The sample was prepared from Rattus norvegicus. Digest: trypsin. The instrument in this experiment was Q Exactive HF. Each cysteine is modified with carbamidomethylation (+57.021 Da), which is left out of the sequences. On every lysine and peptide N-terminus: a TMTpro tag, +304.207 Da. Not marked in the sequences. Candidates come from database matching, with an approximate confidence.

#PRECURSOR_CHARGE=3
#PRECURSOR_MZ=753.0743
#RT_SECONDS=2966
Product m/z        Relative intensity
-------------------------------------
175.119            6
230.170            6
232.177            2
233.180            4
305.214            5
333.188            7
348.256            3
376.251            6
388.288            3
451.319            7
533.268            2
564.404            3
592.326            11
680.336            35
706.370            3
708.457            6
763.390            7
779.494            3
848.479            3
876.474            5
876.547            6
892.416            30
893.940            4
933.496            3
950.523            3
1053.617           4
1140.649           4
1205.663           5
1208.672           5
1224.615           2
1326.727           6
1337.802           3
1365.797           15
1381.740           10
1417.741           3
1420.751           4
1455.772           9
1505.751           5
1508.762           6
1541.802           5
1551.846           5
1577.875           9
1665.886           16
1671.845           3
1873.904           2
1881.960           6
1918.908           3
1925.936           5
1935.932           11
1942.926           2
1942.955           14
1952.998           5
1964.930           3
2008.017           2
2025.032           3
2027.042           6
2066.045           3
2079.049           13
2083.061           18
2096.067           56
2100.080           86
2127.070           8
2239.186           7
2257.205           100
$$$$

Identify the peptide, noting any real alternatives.
ATDNGLGKPDFAEASR (prob. 99%)

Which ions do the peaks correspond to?
175.119 (y1), 305.214 (whole tag), 333.188 (y3), 348.256 (a1), 376.251 (b1), 533.268 (y5), 592.326 (b3), 680.336 (y6), 706.370 (b4), 763.390 (b5), 848.479 (a6), 876.474 (b6), 892.416 (y8), 933.496 (b7), 1337.802 (a8), 1365.797 (b8), 1381.740 (y10), 1551.846 (y12), 1577.875 (b10), 1665.886 (y13), 1881.960 (y15), 2257.205 (p)

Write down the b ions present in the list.
b1, b3, b4, b5, b6, b7, b8 and b10.

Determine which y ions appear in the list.
y1, y3, y5, y6, y8, y10, y12, y13 and y15.

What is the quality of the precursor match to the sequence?
With a calculated m/z of 753.0738, the error comes to +0.7 ppm.